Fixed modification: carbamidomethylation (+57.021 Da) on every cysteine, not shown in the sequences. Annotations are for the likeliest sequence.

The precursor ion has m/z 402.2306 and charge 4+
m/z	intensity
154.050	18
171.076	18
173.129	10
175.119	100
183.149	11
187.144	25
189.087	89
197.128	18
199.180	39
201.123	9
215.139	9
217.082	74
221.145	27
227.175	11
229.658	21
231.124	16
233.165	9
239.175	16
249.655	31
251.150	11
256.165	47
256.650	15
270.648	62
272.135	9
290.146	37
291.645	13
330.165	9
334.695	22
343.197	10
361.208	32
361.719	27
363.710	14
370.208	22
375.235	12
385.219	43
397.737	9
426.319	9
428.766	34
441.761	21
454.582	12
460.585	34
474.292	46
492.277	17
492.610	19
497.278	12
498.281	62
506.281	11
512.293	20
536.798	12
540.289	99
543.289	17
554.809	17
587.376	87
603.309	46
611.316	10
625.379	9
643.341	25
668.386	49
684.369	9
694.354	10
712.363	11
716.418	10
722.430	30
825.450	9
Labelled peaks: y1 at 175.119; y2 at 290.146; y4 at 540.289; y4^2 at 270.648; y5 at 668.386; y5^2 at 334.695; y7^2 at 441.761; y8^2 at 506.281; y9^2 at 554.809; y9^3 at 370.208; y11^3 at 460.585; y12^3 at 498.281; b2 at 227.175; b4^2 at 249.655; b7 at 825.450; y2-H2O at 272.135; y3-H2O at 385.219; y8-H2O^2 at 497.278; a2 at 199.180; TI-CO internal at 187.144; TI-H2O internal at 197.128; TI internal at 215.139; HL internal at 251.150
Call: LIRDPETIKHLDR (99%)
Monoisotopic mass: 1604.8998 Da
Mass error: -4.1 ppm
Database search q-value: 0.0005
Protein: Serine-protein kinase ATM (ATM, Q13315)
Protein's organism: Homo sapiens
Neutral mass: 1604.893 Da
Order not fixed by the main ion series: R3-D4, H10-L11

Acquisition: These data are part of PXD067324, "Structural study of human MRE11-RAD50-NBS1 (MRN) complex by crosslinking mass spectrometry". This one is from Homo sapiens. Conditions of this sample: material: purified recombinant MRN complex with ATM and DNA; strain: Expi293F (expression host); treatment: BS3 crosslinking with 80 bp dsDNA, ATP and ATM; extract: in-gel trypsin digest. Protease for the digest: trypsin. Acquired on Orbitrap Exploris 480. Processing: isotope clusters collapsed and converted to charge 1; other peaks left as measured.